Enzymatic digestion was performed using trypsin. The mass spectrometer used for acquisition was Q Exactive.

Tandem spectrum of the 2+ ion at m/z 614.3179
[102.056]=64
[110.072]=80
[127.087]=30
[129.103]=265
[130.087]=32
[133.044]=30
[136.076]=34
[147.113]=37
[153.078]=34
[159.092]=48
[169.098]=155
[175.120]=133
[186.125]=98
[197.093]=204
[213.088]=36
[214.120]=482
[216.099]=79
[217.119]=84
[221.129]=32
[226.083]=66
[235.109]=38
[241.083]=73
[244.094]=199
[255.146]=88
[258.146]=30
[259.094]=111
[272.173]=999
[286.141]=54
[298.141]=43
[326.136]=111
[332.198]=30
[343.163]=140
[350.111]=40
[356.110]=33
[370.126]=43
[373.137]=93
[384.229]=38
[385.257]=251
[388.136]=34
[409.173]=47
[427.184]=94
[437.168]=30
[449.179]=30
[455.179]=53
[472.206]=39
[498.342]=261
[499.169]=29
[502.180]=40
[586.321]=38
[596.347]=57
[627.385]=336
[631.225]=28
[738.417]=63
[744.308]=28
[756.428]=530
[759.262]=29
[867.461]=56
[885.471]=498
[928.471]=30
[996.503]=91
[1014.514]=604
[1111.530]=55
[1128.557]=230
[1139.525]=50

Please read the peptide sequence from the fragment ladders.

The precursor has m/z 614.3179 and charge 2+, which gives a neutral mass of 1226.621 Da.

With water plus a proton (19.018) as the starting point, the y ladder from the C-terminus reads:
y1 175.120: +156.102 = R
y2 272.173: +97.053 = P
y3 385.257: +113.084 = L/I
y4 498.342: +113.085 = L/I
y5 627.385: +129.043 = E
y6 756.428: +129.043 = E
y7 885.471: +129.043 = E
y8 1014.514: +129.043 = E
y9 1128.557: +114.043 = N
Last y ion to whole peptide (MH+): 99.07 = V

b series read N-terminus first; origin at a proton (1.007):
b2 214.120: +213.113 = maybe G + R, or N + V; order not shown
b3 343.163: +129.043 = E
b4 472.206: +129.043 = E

VNEEEELIPR is the matched peptide, and its calculated mass is 1226.614 Da. Note that the steps do not separate L from I.

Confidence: secure, 99%
Marked peaks:
  175.120 y1
  272.173 y2
  385.257 y3
  498.342 y4
  627.385 y5
  756.428 y6
  885.471 y7
  1014.514 y8
  1128.557 y9
  214.120 b2
  343.163 b3
  472.206 b4
  255.146 y2-NH3
  738.417 y6-H2O
  867.461 y7-H2O
  996.503 y8-H2O
  1111.530 y9-NH3
  197.093 b2-NH3
  326.136 b3-NH3
  455.179 b4-NH3
  186.125 a2
  216.099 NE-CO internal
  226.083 NE-H2O internal
  241.083 EE-H2O internal
  244.094 NE internal
  259.094 EE internal
  370.126 EEE-H2O internal
  373.137 NEE internal
  388.136 EEE internal
  502.180 NEEE internal
  102.056 immonium E